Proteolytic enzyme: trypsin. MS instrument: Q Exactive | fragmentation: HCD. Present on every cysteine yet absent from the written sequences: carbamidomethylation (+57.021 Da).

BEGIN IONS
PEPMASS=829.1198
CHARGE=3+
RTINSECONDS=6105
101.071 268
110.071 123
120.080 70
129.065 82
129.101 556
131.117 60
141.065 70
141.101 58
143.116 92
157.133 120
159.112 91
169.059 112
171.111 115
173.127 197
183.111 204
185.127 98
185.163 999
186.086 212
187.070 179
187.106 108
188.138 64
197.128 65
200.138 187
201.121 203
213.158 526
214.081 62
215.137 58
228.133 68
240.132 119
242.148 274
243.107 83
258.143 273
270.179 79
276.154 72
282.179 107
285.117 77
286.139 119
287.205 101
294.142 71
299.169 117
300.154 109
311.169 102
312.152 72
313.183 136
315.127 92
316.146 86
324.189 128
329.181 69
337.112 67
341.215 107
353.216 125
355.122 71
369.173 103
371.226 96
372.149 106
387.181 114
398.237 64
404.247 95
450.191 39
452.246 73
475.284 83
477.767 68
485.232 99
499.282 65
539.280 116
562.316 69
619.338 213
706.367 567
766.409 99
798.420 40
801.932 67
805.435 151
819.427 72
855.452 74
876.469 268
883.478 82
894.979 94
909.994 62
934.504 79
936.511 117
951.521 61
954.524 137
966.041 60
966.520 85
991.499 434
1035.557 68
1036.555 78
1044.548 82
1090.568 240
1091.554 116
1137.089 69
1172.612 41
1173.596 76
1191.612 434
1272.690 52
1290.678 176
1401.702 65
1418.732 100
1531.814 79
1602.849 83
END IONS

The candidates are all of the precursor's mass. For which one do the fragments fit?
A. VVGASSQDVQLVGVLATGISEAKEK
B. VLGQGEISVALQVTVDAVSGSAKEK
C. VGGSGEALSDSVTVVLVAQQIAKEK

Answer B: VLGQGEISVALQVTVDAVSGSAKEK.

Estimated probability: 0.99
Fragment matches: a2 185.163 | y7 706.367 | y1-H2O 129.101 | b2 213.158 | y12 1191.612 | y10 991.499 | int(LQ) 242.148 | y2-H2O 258.143 | y9 876.469 | imm Q 101.071 | y11 1090.568 | y6 619.338 | int(GQ) 186.086 | int(IS-H2O) 183.111 | int(IS) 201.121 | int(IS-CO) 173.127 | int(AK) 200.138 | int(GE) 187.070 | y13 1290.678 | y8 805.435 | b10 954.524 | int(ALQ) 313.183 | int(AL-CO) 157.133 | int(VDA) 286.139 | b10-H2O 936.511 | int(LGQ) 299.169 | int(LG) 171.111 | int(GEIS) 387.181 | int(GE-H2O) 169.059 | int(GEI) 300.154 | int(SV) 187.106 | int(LQV) 341.215 | int(GQGE) 372.149 | int(QVT-H2O) 311.169 | y14 1418.732 | y15(2+) 766.409 | int(AL) 185.127 | int(ISVA) 371.226 | y3 404.247 | y18(2+) 894.979 | int(LG-CO) 143.116 | int(QGE) 315.127 | int(SV-CO) 159.112 | int(TVD) 316.146 | int(GQG) 243.107 | y4 475.284 | y16 1602.849 | y21(2+) 1044.548 | b9 883.478 | b3 270.179 | y15 1531.814 | y12-H2O 1173.596 | y2 276.154 | y5 562.316 | int(QVT) 329.181 | y23(2+) 1137.089 | y21-H2O(2+) 1035.557 | int(QV) 228.133 | y16(2+) 801.932 | y14-NH3 1401.702 | b4 398.237 | y19(2+) 951.521